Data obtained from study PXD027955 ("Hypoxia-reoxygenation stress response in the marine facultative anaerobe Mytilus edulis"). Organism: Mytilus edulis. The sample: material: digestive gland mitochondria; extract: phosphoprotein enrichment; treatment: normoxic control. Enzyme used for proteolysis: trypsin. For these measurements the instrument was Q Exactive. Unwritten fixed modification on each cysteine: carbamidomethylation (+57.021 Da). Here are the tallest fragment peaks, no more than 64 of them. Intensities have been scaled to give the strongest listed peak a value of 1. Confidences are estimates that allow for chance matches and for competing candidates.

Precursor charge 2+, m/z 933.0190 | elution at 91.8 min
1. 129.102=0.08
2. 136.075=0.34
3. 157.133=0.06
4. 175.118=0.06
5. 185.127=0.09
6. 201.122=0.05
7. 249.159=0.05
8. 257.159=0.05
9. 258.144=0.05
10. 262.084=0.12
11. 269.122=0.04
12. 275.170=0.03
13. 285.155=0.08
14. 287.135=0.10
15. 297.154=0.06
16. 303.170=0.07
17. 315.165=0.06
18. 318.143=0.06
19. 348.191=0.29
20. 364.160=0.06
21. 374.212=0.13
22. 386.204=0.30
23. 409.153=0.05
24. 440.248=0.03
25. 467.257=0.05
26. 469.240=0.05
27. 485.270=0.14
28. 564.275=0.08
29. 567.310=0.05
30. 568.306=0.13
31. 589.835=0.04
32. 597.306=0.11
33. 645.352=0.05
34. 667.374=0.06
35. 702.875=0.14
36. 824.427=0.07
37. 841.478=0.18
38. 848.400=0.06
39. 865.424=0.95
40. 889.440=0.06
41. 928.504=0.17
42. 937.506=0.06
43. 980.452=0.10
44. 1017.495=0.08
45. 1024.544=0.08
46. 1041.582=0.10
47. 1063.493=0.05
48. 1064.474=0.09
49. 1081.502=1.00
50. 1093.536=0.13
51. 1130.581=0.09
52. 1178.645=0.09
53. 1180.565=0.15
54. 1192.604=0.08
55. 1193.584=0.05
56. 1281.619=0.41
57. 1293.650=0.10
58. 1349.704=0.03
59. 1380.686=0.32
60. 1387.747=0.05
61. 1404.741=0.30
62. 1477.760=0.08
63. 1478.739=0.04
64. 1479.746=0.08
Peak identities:
m/z 275.17: y(2)+ +QK
m/z 645.35: y(5)+ +EQL
m/z 841.48: y(7)+ +PV
m/z 928.50: y(8)+ +S
m/z 1041.58: y(9)+ +L
m/z 1178.65: y(10)+ +H
m/z 1404.74: y(12)+ +PE
m/z 702.88: y(12)++
m/z 185.13: b(2)+ +AL
m/z 348.19: b(3)+ +Y
m/z 824.43: b(7)+
m/z 937.51: b(8)+ +L
m/z 1024.54: b(9)+ +S
m/z 1349.70: b(12)+ +PVE
m/z 1477.76: b(13)+ +Q
m/z 129.10: y(1)-H2O+
m/z 257.16: y(2)-H2O+
m/z 258.14: y(2)-NH3+
m/z 157.13: a(2)+
m/z 364.16: int(PEH)
m/z 564.28: int(PEHLS)
m/z 567.31: int(PVEQL)
m/z 136.08: immonium Y
Best candidate: ALYLPEHLSPVEQLQK
Conf.: high, 90%
Modifications: none
Calculated mass: 1864.0094 Da
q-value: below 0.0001
Protein's organism: Mytilus edulis
Order taken from the database: A1-L2, P5-E6, P10-V11, Q15-K16
Probable co-eluting peptide: VTNAVVTVPAYFNDAQR/2 at m/z 932.98, with y(1)+ 175.12, b(2)+ 201.12, b(3)+ 315.17, y(3)+ 374.21, b(4)+ 386.20, b(5)+ 485.27, y(9)+ 1081.50, y(10)+ 1180.57, y(11)+ 1281.62, y(12)+ 1380.69, y(13)+ 1479.75